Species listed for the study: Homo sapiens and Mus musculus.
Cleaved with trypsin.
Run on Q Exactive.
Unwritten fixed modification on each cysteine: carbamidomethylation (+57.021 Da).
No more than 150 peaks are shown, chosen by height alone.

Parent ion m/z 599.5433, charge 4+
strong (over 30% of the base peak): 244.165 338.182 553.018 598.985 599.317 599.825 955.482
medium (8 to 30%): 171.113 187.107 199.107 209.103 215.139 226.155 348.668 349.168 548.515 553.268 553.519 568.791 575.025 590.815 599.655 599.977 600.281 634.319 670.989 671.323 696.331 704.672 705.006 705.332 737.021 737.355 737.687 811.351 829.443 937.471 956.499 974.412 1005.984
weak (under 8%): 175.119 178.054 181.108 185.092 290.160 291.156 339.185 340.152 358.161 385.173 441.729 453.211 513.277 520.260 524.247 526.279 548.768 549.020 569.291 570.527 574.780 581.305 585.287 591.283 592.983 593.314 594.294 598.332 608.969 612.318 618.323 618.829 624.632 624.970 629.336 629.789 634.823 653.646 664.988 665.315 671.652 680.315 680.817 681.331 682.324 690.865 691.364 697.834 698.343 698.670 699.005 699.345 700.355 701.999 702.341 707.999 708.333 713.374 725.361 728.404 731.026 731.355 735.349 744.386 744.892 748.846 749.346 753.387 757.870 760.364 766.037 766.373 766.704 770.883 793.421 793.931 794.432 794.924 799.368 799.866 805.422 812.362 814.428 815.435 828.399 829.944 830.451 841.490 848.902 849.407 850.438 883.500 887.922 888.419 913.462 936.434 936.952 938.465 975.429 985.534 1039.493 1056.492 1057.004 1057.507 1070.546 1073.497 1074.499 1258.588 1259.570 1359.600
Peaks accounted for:
* 175.119 = y1+
* 187.107 = b2+
* 291.156 = y4++
* 338.182 = y2+
* 339.185 = y2+ 13C
* 340.152 = y5-NH3++
* 348.668 = y5++
* 349.168 = y5++ 13C
* 385.173 = internal PTGE
* 441.729 = b9-NH3++
* 453.211 = y3+
* 553.018 = y19++++
* 553.268 = b6-H2O+
* 574.780 = y20++++
* 581.305 = y4+
* 608.969 = y15+++
* 629.789 = y10++
* 670.989 = y17+++
* 671.323 = y17+++ 13C
* 671.652 = y17+++ 13C2
* 680.315 = y11++
* 680.817 = y11++ 13C
* 696.331 = y5+
* 704.672 = y18+++
* 705.006 = y18+++ 13C
* 737.021 = y19+++
* 737.355 = y19+++ 13C
* 737.687 = y19+++ 13C2
* 748.846 = y12++
* 749.346 = y12++ 13C
* 766.037 = y20+++
* 766.373 = y20+++ 13C
* 766.704 = y20+++ 13C2
* 799.368 = y13++
* 799.866 = y13++ 13C
* 811.351 = y6+
* 848.902 = y14++
* 849.407 = y14++ 13C
* 974.412 = y7+
* 1005.984 = y17++
* 1056.492 = y18++
* 1073.497 = y8+
* 1074.499 = y8+ 13C
* 1258.588 = y10+
* 1359.600 = y11+
Match: VSPTGEKVTHTGQVYDDKDYR
Estimated confidence: 0.99
Also possible: none close
Chemical formula: C103H159N29O37 | Error: -0.4 ppm | Share of listed intensity explained: 31% | Cleavages seen: 18 of 20 | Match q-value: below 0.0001 | Protein's organism: Homo sapiens